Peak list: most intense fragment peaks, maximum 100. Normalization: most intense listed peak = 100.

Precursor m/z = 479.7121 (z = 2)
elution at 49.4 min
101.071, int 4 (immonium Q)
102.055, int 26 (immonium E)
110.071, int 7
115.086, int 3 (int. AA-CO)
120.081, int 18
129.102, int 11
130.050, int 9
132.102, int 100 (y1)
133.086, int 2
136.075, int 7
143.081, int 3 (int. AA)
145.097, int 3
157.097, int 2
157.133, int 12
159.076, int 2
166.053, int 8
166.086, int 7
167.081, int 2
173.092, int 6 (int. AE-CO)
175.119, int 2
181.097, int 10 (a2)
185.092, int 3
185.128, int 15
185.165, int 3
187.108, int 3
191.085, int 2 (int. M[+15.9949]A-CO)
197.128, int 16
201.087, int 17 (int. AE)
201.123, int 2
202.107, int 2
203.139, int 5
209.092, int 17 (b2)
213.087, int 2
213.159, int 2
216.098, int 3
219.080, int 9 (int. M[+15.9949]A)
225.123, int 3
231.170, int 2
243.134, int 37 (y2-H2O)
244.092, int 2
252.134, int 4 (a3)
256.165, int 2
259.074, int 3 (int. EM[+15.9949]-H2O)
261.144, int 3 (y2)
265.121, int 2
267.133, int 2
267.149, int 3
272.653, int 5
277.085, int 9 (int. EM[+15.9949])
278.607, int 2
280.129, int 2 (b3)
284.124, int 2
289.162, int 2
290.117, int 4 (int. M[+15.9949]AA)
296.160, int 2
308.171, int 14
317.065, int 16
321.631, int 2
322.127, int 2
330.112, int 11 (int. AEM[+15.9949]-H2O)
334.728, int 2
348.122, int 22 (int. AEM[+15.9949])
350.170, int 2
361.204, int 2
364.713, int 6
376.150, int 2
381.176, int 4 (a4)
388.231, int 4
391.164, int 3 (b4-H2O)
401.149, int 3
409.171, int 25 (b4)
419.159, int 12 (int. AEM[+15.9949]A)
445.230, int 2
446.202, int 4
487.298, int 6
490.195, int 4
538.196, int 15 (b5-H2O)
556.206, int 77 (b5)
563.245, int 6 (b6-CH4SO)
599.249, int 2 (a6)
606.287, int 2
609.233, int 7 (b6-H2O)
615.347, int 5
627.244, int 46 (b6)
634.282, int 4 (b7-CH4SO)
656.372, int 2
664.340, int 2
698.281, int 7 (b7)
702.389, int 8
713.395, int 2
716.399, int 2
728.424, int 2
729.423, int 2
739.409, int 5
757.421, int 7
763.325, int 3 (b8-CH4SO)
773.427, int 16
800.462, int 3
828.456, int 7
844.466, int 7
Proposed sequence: [-17.0265]-QPAEM[+15.9949]AAEL (99%)
Modified residues: cyclisation to pyroglutamate on the N-terminus and oxidation on M5; Precursor error: -1.8 ppm; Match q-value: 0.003; Observed mass: 957.410 Da; Residues the ladder does not order: Q1-P2

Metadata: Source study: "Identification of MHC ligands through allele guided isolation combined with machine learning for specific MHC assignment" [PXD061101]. Taxonomy: Homo sapiens. The peptides under study were measured in the absence of a protease digestion step. Measured on Q Exactive (HCD).